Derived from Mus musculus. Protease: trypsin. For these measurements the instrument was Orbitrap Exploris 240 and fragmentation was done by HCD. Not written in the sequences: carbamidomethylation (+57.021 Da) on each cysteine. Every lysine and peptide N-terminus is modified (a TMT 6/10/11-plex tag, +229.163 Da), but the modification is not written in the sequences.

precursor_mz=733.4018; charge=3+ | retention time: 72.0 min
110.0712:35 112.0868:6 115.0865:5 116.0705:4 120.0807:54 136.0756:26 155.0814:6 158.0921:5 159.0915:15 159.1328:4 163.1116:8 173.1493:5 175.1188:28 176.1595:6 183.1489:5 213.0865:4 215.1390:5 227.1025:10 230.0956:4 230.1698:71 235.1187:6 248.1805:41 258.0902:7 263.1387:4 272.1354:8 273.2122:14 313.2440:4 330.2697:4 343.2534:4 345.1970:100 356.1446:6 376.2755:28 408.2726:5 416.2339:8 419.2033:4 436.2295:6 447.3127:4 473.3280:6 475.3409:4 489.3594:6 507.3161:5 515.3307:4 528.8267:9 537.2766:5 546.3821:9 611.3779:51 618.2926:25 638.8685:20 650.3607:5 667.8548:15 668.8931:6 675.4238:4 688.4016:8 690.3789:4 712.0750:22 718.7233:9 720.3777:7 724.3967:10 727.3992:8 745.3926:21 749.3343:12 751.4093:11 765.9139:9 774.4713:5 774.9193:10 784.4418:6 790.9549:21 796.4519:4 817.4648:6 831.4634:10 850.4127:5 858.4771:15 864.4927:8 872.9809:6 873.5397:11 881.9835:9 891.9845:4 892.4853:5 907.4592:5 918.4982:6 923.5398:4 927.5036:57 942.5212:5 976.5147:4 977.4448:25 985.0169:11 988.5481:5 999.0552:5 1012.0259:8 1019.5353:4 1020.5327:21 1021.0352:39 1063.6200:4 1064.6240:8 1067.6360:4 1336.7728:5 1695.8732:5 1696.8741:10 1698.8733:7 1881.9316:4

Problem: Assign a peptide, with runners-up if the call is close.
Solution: N[Deamidated]ASDMIDKLTLTFNR (confidence 99%)

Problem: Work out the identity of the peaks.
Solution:
  175.1188 y1 +R
  436.2295 y3 +FN
  537.2766 y4 +T
  650.3607 y5 +L
  751.4093 y6 +T
  864.4927 y7 +L
  611.3779 y8++ +K
  1336.7728 y9 +D
  668.8931 y9++
  790.9549 y11++ +MI
  891.9845 y13++ +SD
  927.5036 y14++ +A
  345.1970 b1 +N[Deamidated]
  416.2339 b2 +A
  618.2926 b4 +SD
  749.3343 b5 +M
  977.4448 b7 +ID
  667.8548 b8++ +K
  724.3967 b9++ +L
  774.9193 b10++ +T
  831.4634 b11++ +L
  881.9835 b12++ +T
  158.0921 y1-NH3
  272.1354 y2-NH3
  419.2033 y3-NH3
  918.4982 y14-H2O++
  765.9139 b10-H2O++
  872.9809 b12-H2O++
  727.3992 prec-H2O+++
  215.1390 int(LT)
  112.0868 R-NH3 immonium
  120.0807 F immonium
  230.1698 intact tag
  892.4853 y13++ iso1